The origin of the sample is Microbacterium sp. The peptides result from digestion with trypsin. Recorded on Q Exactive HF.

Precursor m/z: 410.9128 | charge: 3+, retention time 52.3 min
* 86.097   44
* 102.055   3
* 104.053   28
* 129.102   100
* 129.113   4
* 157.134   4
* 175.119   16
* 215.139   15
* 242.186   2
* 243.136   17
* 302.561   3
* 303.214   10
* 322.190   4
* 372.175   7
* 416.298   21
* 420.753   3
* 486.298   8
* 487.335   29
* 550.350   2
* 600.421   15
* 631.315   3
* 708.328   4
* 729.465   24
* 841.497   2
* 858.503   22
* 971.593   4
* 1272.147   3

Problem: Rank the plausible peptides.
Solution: MKLEELALKR 99%

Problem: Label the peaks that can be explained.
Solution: immonium L/I = 86.097; immonium E = 102.055; immonium M = 104.053; immonium R = 129.113; y1 = 175.119; int(LE-CO) = 215.139; int(KL) = 242.186; int(LE) = 243.136; y2 = 303.214; int(LEE) = 372.175; y3 = 416.298; y7-H2O^2 = 420.753; y8^2 = 486.298; y4 = 487.335; y9^2 = 550.350; y5 = 600.421; b5 = 631.315; y6 = 729.465; y7 = 858.503; y8 = 971.593